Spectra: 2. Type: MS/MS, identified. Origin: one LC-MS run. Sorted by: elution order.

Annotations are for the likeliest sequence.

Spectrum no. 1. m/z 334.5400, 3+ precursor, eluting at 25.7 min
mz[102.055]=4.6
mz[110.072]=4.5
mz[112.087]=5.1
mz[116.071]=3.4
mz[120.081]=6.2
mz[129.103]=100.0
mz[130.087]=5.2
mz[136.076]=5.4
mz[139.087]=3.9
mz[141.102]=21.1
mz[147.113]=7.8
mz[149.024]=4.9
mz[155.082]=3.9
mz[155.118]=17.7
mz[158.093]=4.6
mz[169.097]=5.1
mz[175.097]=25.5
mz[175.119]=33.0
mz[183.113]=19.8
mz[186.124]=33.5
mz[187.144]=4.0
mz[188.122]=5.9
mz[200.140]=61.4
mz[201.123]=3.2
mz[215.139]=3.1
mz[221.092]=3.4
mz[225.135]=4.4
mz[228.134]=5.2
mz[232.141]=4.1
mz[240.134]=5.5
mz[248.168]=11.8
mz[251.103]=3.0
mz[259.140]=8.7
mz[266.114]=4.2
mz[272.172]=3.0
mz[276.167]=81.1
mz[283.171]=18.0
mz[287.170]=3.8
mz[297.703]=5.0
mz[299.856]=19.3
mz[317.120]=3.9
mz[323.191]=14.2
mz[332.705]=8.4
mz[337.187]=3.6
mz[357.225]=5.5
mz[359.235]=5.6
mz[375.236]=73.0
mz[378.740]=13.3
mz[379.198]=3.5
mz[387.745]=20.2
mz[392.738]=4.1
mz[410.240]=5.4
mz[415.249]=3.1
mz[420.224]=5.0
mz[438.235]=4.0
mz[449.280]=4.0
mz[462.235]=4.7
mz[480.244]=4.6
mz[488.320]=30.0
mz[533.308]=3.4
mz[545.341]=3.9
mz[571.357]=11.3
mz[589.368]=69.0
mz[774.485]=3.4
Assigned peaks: 175.119 = y1 +R | 276.167 = y2 +T | 375.236 = y3 +V | 188.122 = y3 2+ | 488.320 = y4 +L | 589.368 = y5 +T | 359.235 = y6 2+ +K | 774.485 = y7 +G | 387.745 = y7 2+ | 228.134 = b2 +NI | 158.093 = y1-NH3 | 259.140 = y2-NH3 | 357.225 = y3-H2O | 571.357 = y5-H2O | 378.740 = y7-H2O 2+ | 200.140 = a2 | 183.113 = VT-H2O internal | 186.124 = GK internal | 187.144 = TL-CO internal | 201.123 = VT internal | 215.139 = TL internal | 287.170 = GKT internal | 112.087 = imm. R-NH3
Candidate peptides:
#1 NIGKTLVTR (0.90)
Modifications: none; Cleavages seen: 7 of 8; Protein's organism: Homo sapiens; Observed mass: 1000.598 Da

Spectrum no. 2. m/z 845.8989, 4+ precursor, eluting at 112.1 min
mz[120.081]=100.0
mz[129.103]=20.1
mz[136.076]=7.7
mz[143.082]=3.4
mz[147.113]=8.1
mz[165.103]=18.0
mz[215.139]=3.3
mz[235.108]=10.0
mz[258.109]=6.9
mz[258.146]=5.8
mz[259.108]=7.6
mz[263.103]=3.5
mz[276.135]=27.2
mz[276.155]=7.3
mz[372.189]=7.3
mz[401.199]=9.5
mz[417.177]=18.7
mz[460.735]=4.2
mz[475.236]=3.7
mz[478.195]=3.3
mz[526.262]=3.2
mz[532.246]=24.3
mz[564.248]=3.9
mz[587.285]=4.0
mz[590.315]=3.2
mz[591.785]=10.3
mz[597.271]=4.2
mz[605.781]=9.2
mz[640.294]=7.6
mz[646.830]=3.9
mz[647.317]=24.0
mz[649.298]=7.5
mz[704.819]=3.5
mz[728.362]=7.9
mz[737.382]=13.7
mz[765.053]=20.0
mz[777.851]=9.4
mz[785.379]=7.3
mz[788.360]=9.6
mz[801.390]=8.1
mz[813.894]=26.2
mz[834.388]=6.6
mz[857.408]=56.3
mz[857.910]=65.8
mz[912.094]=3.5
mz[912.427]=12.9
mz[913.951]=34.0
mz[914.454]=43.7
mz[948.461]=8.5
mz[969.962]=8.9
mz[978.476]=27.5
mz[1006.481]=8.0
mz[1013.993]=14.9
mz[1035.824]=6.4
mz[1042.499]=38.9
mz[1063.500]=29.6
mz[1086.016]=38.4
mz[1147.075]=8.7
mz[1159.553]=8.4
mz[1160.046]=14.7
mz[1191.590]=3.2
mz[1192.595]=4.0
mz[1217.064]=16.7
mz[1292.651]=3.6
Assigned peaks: 147.113 = y1 +K | 276.155 = y2 +E | 590.315 = y5 +SNL | 737.382 = y6 +F | 475.236 = y8 2+ +PD | 1006.481 = y9 +G | 1191.590 = y11 +KG | 1292.651 = y12 +T | 646.830 = y12 2+ | 728.362 = y13 2+ +Y | 785.379 = y14 2+ +N | 813.894 = y15 2+ +G | 857.408 = y16 2+ +S | 913.951 = y17 2+ +I | 978.476 = y18 2+ +E | 1013.993 = y19 2+ +A | 1042.499 = y20 2+ +G | 1086.016 = y21 2+ +S | 1217.064 = y23 2+ +DF | 912.094 = y26 3+ +PGF | 276.135 = b2 +FQ | 647.317 = b5 +KEN | 801.390 = b7 +PG | 401.199 = b7 2+ | 948.461 = b8 +F | 532.246 = b9 2+ +D | 605.781 = b10 2+ +F | 649.298 = b11 2+ +S | 777.851 = b14 2+ +GAE | 834.388 = b15 2+ +I | 1159.553 = b21 2+ | 1035.824 = b29 3+ | 129.103 = y1-H2O | 258.146 = y2-H2O | 969.962 = y18-NH3 2+ | 259.108 = b2-NH3 | 597.271 = b10-NH3 2+ | 640.294 = b11-H2O 2+ | 704.819 = b13-NH3 2+ | 235.108 = FS internal | 258.109 = GAE internal | 263.103 = FD internal | 372.189 = KEN internal | 417.177 = PGFD internal | 564.248 = PGFDF internal | 120.081 = imm. F | 136.076 = imm. Y | 857.910 = y16 2+ isotope | 914.454 = y17 2+ isotope | 1160.046 = b21 2+ isotope | 1192.595 = y11 isotope
Candidate peptides:
#1 FQKENPGFDFSGAEISGNYTKGGPDFSNLEK (0.99)
Modifications: none; Cleavages seen: 23 of 30; Protein's organism: Homo sapiens; Observed mass: 3379.566 Da

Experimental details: In terms of species, the sample is from Homo sapiens. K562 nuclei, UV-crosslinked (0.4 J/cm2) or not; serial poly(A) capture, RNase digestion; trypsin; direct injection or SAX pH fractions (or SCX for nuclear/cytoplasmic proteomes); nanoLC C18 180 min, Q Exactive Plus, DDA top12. Recorded for this sample: strain: K562; material: cytoplasmic fraction; extract: total protein; method: nanoLC-MS/MS Q Exactive Plus, data-dependent. Peptides were generated by digestion with trypsin. The method of fragmentation was HCD.